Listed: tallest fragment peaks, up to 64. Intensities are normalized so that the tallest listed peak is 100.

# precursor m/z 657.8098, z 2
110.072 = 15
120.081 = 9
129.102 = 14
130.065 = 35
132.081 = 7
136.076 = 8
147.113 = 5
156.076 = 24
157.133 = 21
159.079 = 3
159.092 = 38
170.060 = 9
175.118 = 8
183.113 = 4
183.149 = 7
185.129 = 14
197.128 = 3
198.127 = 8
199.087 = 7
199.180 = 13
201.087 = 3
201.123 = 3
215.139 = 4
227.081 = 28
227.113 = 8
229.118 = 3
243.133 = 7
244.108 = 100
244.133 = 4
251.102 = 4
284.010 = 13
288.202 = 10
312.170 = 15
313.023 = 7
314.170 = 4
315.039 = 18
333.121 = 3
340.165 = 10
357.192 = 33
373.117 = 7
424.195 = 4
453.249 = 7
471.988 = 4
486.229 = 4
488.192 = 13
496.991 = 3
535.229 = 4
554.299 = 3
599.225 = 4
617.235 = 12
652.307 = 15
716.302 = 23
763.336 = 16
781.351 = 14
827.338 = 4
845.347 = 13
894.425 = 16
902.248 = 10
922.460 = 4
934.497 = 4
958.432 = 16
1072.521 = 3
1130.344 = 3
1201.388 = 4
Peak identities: 110.07 H immonium | 156.08 y1 | 159.09 W immonium | 201.12 internal EV-CO | 215.14 internal IE-CO | 227.11 y2 | 229.12 internal EV | 243.13 internal IE | 244.11 b2 | 333.12 internal NM[+15.9949]A | 357.19 b3 | 424.20 y4-CH4SO | 488.19 y4 | 599.23 y5-H2O | 617.24 y5 | 652.31 y6-CH4SO | 716.30 y6 | 781.35 y7-CH4SO | 827.34 y7-H2O | 845.35 y7 | 894.43 y8-CH4SO | 958.43 y8
Peptide matches: {"WGIIEVENM[+15.9949]AH": "confident, 99%"}
Calculated mass: 1313.6074 Da | Backbone bonds with an ion: 8 of 10 | Source protein: Septin-12 (SEPTIN12, Q8IYM1)

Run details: The sample was prepared from Homo sapiens. The spectra were recorded with HCD fragmentation.